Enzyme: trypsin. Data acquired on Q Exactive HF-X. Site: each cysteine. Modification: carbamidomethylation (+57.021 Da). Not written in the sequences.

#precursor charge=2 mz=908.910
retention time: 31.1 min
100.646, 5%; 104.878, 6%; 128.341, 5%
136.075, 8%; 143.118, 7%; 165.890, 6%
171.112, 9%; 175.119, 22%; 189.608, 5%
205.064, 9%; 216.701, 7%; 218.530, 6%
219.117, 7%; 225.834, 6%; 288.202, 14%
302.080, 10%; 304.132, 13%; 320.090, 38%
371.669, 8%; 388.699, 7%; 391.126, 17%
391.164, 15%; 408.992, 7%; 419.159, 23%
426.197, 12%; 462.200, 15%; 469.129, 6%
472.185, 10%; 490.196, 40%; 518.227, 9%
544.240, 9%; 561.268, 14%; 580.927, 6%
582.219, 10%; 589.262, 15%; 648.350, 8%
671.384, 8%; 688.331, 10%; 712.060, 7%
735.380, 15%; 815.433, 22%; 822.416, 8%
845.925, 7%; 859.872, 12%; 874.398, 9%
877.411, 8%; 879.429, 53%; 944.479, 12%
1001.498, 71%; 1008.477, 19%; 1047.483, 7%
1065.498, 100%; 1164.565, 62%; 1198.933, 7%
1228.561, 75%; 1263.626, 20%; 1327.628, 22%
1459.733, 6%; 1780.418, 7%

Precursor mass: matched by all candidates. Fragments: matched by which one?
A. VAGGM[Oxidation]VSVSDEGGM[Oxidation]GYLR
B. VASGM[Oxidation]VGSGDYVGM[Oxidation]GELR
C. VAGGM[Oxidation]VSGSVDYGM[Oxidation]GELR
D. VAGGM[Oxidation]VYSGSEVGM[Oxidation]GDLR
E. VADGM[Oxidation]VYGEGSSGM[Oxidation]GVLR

Answer: E

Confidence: 0.99
What each peak is: y1 at 175.119 | y2 at 288.202 | y6 at 648.350 | y7 at 735.380 | y8 at 822.416 | y9 at 879.429 | y10 at 1008.477 | y11 at 1065.498 | y12 at 1228.561 | y13 at 1327.628 | b2 at 171.112 | b5 at 490.196 | b6 at 589.262 | y7-CH4SO at 671.384 | y9-CH4SO at 815.433 | y10-CH4SO at 944.479 | y11-CH4SO at 1001.498 | y11-H2O at 1047.483 | y12-CH4SO at 1164.565 | y13-CH4SO at 1263.626 | b5-CH4SO at 426.197 | b5-H2O at 472.185 | b7-CH4SO at 688.331 | b9-CH4SO at 874.398 | a2 at 143.118 | a5 at 462.200 | a6 at 561.268 | internal GM[Oxidation] at 205.064 | internal GM[Oxidation]V at 304.132 | internal DGM[Oxidation] at 320.090 | internal ADGM[Oxidation] at 391.126 | internal DGM[Oxidation]V at 419.159 | immonium Y at 136.075